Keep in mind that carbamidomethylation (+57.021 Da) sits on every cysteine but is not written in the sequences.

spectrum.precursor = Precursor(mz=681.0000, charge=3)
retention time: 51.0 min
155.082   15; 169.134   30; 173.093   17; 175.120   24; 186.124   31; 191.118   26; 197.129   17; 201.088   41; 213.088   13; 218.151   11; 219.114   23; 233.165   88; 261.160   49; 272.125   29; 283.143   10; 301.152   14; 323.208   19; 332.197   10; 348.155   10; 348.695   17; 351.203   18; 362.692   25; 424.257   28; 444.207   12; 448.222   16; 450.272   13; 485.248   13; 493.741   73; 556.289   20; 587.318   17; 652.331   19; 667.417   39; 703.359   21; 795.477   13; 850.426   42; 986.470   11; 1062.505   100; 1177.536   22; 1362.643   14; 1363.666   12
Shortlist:
* IFAEAFGKDPDFFAFYR | very high
Formula: C101H133N21O25 | Mass error: +0.0 ppm | Explained intensity: 46% | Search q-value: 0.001 | Measured neutral mass: 2039.978 Da
Annotation: 175.120: y1, 485.248: y3, 556.289: y4, 703.359: y5, 850.426: y6, 1062.505: y8, 1177.536: y9, 1362.643: y11, 261.160: b2, 332.197: b3, 233.165: a2, 272.125: int(AEA), 301.152: int(GKD), 348.155: int(FAE), 448.222: int(FGKD)

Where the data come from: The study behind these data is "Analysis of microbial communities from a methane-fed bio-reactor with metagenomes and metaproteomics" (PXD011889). The sample: organism: bioreactor microbial community (Methylocystis, Pseudoxanthomonas, Meiothermus); treatment: methane with selenate as electron acceptor. Digestion protease: trypsin. Fragmentation: HCD; instrument: Q Exactive Plus.